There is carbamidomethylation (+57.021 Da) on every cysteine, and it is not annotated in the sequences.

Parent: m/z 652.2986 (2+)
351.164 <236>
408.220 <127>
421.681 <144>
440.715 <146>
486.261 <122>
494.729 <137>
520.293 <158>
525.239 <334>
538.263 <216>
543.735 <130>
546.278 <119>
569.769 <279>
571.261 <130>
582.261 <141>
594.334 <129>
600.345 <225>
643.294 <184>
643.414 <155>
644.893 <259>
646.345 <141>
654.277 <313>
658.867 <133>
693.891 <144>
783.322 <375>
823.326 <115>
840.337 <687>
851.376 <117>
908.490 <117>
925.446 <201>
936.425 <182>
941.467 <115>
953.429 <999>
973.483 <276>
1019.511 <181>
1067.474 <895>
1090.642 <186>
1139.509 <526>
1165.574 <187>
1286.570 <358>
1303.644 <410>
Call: M[+15.9949]YK[+86.0368]EEGLNAF
Probability correct: 90%
Lower-ranked matches: none
Theoretical neutral mass: 1302.5802 Da
Backbone bonds with an ion: 7 of 9
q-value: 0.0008
Protein match: Solute carrier family 25 member 3 (Slc25a3, Q8VEM8)
Precursor neutral mass: 1302.583 Da
Assigned peaks: y3 = 351.164 | b3 = 525.239 | b9^2 = 569.769 | parent-H2O^2 = 643.294 | b4 = 654.277 | b5 = 783.322 | b6-NH3 = 823.326 | b6 = 840.337 | b7 = 953.429 | b8 = 1067.474 | y9-NH3 = 1139.509

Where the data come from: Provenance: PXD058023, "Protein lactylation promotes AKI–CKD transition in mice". The biological material was derived from Mus musculus. Cleaved with trypsin. Recorded on timsTOF Pro. Processing: isotope clusters collapsed and converted to charge 1; other peaks left as measured.